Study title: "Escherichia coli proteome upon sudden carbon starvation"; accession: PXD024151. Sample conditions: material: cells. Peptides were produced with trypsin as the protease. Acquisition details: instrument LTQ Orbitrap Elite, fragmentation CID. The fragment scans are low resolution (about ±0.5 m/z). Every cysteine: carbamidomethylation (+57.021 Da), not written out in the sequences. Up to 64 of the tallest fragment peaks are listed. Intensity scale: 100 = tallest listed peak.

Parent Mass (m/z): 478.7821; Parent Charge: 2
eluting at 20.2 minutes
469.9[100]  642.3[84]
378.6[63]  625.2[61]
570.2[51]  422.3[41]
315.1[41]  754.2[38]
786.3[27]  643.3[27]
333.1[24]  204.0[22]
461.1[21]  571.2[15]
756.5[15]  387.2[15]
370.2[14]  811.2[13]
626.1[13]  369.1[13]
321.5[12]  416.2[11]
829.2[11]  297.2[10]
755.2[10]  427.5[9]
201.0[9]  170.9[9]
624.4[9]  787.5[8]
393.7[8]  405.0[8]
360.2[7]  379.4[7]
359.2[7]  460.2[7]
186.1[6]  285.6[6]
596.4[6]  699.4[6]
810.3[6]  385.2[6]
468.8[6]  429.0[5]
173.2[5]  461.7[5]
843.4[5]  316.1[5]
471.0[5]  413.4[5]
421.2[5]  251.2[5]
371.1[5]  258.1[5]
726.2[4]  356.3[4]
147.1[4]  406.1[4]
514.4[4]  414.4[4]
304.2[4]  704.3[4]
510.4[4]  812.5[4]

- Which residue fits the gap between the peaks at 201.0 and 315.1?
  The difference is 114.1, which corresponds to asparagine (N), residue mass 114.0.

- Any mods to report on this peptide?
  Negative.

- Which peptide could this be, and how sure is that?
  LSNPELRK (very strong, 99%)

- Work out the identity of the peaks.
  [(469.9, "prec-H2O^2"), (642.3, "y5"), (378.6, "y6^2"), (422.3, "y7^2"), (315.1, "b3"), (643.3, "y5+i"), (756.5, "y6"), (321.5, "y5^2"), (416.2, "y3"), (297.2, "b3-H2O"), (201.0, "b2"), (624.4, "y5-H2O"), (810.3, "b7"), (173.2, "a2"), (843.4, "y7"), (147.1, "y1")]

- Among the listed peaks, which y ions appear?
  y1, y3, y5, y6 and y7.

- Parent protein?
  Outer membrane protein TolC (tolC, P02930), residues 34 to 41.